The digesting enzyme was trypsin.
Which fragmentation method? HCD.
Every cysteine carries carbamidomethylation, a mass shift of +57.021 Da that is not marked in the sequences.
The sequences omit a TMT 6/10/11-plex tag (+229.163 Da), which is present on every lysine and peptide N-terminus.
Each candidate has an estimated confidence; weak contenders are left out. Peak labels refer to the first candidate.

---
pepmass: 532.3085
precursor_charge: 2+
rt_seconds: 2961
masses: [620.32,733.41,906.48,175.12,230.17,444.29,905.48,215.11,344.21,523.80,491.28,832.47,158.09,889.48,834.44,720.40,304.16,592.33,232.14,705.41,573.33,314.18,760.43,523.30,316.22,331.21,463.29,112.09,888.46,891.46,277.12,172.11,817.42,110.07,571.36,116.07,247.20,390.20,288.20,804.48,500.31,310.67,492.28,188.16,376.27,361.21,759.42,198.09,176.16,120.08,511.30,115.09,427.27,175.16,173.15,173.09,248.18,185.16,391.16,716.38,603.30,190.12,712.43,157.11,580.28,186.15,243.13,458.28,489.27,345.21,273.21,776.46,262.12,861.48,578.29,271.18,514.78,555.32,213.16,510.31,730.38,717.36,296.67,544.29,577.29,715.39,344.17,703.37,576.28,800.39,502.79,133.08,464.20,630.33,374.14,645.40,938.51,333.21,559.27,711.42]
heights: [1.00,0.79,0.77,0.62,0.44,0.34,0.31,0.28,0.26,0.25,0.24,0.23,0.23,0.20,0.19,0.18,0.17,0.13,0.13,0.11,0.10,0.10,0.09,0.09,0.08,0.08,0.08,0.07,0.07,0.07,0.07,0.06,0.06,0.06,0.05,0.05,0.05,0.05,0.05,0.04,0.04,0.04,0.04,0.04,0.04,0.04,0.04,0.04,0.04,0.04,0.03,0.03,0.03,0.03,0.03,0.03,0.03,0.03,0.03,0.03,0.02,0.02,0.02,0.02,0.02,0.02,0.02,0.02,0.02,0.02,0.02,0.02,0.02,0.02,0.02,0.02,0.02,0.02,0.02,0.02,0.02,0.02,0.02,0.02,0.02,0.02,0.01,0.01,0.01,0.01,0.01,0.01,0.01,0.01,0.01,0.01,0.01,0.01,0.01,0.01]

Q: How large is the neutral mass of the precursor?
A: Result 1062.602 Da; calc: (m/z − 1.00728) × 2.

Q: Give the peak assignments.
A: imm. R-NH3 (112.09) | imm. F (120.08) | y1-H2O (157.11) | y1-NH3 (158.09) | y1 (175.12) | internal LV-CO (185.16) | internal LV (213.16) | y2-NH3 (215.11) | cleaved tag (230.17) | y2 (232.14) | internal EL (243.13) | internal FE (277.12) | y3-NH3 (314.18) | a1 (316.22) | y3 (331.21) | b1 (344.21) | internal FEL (390.20) | y4-NH3 (427.27) | y4 (444.29) | a2 (463.29) | internal FELV (489.27) | b2 (491.28) | prec-H2O^2 (523.30) | prec-NH3^2 (523.80) | y5-H2O (555.32) | y5 (573.33) | a3 (592.33) | b3-NH3 (603.30) | b3 (620.32) | y6-NH3 (703.37) | a4 (705.41) | b4-H2O (715.39) | b4-NH3 (716.38) | y6 (720.40) | b4 (733.41) | a5 (804.48) | b5 (832.47)

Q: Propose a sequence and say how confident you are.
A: NFELVGR
P(correct): 99%

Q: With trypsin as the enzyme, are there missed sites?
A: Zero.